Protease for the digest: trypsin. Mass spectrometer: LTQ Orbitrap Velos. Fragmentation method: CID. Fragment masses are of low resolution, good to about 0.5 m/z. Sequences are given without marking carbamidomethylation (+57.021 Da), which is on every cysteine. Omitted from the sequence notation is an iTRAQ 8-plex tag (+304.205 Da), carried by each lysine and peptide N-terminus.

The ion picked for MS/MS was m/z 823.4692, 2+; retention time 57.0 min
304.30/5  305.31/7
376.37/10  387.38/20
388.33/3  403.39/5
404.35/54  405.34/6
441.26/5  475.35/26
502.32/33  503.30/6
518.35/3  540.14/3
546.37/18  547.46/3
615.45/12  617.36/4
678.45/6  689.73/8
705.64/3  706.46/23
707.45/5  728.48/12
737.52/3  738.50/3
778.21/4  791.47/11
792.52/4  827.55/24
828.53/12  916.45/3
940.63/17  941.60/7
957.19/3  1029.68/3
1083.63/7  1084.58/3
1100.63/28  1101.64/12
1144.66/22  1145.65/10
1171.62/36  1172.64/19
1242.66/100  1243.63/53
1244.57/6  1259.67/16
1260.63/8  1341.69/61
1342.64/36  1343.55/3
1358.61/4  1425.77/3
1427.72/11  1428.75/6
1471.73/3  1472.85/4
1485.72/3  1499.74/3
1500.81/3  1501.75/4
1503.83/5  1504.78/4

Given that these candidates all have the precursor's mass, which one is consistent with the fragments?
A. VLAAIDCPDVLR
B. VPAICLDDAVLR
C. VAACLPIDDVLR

Option C. Matched b and y fragment ions: 8 for A, 7 for B and 18 for C.

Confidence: strong
Annotated peaks: a1 at 376.37 | y3 at 387.38 | y3 iso1 at 388.33 | b1 at 404.35 | b1 iso1 at 405.34 | b2 at 475.35 | y4 at 502.32 | y4 iso1 at 503.30 | a3 at 518.35 | b3 at 546.37 | b3 iso1 at 547.46 | y5 at 617.36 | a4 at 678.45 | b4 at 706.46 | b4 iso1 at 707.45 | a5 at 791.47 | y7 at 827.55 | y7 iso1 at 828.53 | b6 at 916.45 | y8 at 940.63 | y8 iso1 at 941.60 | b7 at 1029.68 | y9-NH3 at 1083.63 | y9-NH3 iso1 at 1084.58 | y9 at 1100.63 | y9 iso1 at 1101.64 | b8 at 1144.66 | b8 iso1 at 1145.65 | y10 at 1171.62 | y10 iso1 at 1172.64 | y11 at 1242.66 | y11 iso1 at 1243.63 | b9 at 1259.67 | b9 iso1 at 1260.63 | b10 at 1358.61 | b11 at 1471.73